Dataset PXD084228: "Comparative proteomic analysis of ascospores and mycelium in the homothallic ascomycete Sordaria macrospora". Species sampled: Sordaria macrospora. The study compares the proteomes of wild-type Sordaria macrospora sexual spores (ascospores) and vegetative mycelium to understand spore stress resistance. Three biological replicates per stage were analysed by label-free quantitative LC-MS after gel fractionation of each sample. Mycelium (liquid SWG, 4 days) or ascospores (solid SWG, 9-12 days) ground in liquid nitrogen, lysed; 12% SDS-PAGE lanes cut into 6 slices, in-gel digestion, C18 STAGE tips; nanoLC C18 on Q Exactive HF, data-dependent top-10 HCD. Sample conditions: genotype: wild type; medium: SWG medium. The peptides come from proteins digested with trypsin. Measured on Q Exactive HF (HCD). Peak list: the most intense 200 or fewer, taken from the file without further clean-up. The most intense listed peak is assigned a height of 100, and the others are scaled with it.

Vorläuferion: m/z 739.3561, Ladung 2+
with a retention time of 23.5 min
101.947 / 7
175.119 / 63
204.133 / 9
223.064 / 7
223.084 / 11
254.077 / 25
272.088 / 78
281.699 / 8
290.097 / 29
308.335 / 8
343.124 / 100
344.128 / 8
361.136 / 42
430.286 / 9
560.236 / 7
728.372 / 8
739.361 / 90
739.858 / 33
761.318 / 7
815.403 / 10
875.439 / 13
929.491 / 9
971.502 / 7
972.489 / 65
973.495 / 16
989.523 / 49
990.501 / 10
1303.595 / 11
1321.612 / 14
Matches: {"[Formyl]-SSSAQPFGEEVRR": "40%"}
Neutral mass: 1476.698 Da
Fragment ions:
175.12: y1
272.09: b3-H2O
290.10: b3
343.12: b4-H2O
344.13: b4-H2O M+1
361.14: b4
430.29: y3
560.24: internal PFGEE
728.37: y6-NH3
739.36: parent²⁺
739.86: parent²⁺ M+1
875.44: y7-NH3
971.50: y8-H2O
972.49: y8-NH3
973.50: y8-NH3 M+1
989.52: y8
1303.60: b12